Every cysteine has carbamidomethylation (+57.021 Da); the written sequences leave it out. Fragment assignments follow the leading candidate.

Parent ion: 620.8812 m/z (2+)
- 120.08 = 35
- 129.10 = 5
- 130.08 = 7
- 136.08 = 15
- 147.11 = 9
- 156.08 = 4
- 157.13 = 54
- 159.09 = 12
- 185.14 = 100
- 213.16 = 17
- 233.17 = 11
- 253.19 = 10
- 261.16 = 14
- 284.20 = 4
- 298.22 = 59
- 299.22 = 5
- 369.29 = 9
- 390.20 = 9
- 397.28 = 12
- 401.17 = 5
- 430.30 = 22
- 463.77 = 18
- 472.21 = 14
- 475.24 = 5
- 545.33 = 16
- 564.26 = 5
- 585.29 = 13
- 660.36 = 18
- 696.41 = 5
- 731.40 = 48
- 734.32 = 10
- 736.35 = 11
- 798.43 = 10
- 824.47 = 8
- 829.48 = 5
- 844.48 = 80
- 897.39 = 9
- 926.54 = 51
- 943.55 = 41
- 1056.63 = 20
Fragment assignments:
ion	m/z
y1	147.11
y4	430.30
y5	545.33
y6	660.36
y7	731.40
y8	844.48
y9	943.55
y10	1056.63
b3	298.22
b4	397.28
y1-18	129.10
a2	157.13
a4	369.29
internal-LV	213.16
internal-VLA	284.20
internal-DN[Deamidated]GL	401.17
What it could be: {"ALLVLADN[Deamidated]GLIK": 0.99}
Modifications: deamidation on N8
Monoisotopic mass: 1239.7438 Da
Share of listed intensity explained: 52%
Bond coverage: 8 of 11
Taxon: Brucella abortus
Observed mass: 1239.748 Da

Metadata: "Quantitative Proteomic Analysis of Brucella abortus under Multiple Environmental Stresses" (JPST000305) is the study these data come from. The biological source of the sample is Brucella abortus. Sample conditions: strain: 104-M; material: cells. The sample was digested using trypsin. The instrument in this experiment was Q Exactive.